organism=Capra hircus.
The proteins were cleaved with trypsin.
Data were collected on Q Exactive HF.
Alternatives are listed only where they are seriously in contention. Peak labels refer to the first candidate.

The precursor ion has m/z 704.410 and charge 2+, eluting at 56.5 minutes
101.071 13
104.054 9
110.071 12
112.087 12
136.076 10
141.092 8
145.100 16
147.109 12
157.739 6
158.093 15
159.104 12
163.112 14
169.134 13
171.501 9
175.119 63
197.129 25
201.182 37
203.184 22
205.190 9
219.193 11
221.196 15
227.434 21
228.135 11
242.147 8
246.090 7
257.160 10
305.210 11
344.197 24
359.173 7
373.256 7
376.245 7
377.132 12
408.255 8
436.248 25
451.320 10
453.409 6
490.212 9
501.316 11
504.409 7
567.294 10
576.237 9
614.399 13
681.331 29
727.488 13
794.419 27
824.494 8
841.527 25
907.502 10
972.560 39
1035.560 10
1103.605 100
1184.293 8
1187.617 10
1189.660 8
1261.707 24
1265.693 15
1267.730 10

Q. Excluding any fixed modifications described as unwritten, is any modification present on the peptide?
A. Yes: an iTRAQ 8-plex tag on the N-terminus.

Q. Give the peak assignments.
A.
175.12	y1
373.26	y3
501.32	y4
614.40	y5
727.49	y6
841.53	y7
972.56	y8
436.25	b1
567.29	b2
681.33	b3
794.42	b4
907.50	b5
1035.56	b6
158.09	y1-NH3
257.16	y2-NH3
824.49	y7-NH3
408.26	a1
359.17	int(MNL)
101.07	imm(Q)
104.05	imm(M)
112.09	imm(R-NH3)
305.21	whole tag

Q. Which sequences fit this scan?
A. (+304.21)-MMNLLQVVR
ID confidence: 99%